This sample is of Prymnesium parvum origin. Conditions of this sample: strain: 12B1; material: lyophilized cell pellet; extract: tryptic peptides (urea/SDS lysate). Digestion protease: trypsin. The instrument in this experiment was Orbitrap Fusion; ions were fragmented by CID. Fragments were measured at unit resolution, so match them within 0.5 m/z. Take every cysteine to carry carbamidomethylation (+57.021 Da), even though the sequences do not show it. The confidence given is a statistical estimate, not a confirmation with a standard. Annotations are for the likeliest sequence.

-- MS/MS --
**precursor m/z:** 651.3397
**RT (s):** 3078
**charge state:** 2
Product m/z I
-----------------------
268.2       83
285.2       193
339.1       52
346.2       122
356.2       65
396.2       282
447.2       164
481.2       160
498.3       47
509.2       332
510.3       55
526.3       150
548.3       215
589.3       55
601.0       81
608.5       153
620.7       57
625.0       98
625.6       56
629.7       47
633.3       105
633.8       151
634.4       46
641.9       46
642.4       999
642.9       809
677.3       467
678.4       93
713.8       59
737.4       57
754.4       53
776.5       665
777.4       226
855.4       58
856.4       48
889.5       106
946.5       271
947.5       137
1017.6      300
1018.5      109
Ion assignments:
346.2	y3
447.2	y4
548.3	y5
677.3	y6
776.5	y7
889.5	y8
946.5	y9
1017.6	y10
285.2	b3
356.2	b4
526.3	b6
754.4	b8
855.4	b9
268.2	b3-NH3
396.2	b5-NH3
737.4	b8-NH3
498.3	a6
509.2	y10^2+ or b6-NH3
642.4	p-H2O^2+
678.4	y6 13C
777.4	y7 13C
947.5	y9 13C
1018.5	y10 13C
Suggested sequence: QGVAGIVETTGNR 0.99
Molecular formula: C53H92N18O20 | Precursor mass error: -6.7 ppm | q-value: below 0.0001 | Species: Prymnesium parvum | Order not shown by the fragments: Q1-V3, G11-R13